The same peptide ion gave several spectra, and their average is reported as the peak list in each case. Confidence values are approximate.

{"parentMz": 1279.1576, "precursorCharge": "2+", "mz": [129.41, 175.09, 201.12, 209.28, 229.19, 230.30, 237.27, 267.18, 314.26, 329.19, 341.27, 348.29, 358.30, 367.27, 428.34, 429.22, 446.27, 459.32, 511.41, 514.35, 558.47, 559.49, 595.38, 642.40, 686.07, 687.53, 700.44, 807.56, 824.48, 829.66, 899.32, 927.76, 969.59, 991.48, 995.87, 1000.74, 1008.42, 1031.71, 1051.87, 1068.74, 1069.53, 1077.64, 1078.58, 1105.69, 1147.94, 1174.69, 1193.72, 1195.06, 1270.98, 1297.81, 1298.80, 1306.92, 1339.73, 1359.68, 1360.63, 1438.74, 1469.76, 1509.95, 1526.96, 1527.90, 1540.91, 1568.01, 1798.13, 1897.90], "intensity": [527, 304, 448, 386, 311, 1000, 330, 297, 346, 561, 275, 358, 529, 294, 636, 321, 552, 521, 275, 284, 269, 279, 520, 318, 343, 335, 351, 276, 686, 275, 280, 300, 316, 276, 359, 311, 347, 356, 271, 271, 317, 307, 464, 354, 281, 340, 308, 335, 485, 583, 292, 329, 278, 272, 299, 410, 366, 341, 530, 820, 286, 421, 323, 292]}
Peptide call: ISMAGVTTGNVGYLANAIHEVTKPN
Posterior probability: 99%
Also possible: n/a
PTMs: none; Chemical formula: C111H181N31O36S; Calculated mass: 2556.3006 Da; Explained intensity: 33%; Bonds covered: 15 of 24; Residues the ladder does not order: I1-S2, M3-V6, G9-V11, A15-N16, A17-I18, P24-N25
Interpreted peaks: 201.12 b2, 230.30 y2, 314.26 b3-H2O, 341.27 y3-NH3, 358.30 y3, 459.32 y4, 558.47 y5, 559.49 b6, 642.40 b7-H2O, 687.53 y6, 807.56 y7-NH3, 824.48 y7, 899.32 y17(2+), 1008.42 y9, 1031.71 b11, 1193.72 y11, 1306.92 y12, 1469.76 y13, 1526.96 y14, 1897.90 y18

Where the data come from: Material from Zea mays was analysed. The data were collected using HCD fragmentation. The fragment scans are low resolution (about ±0.5 m/z).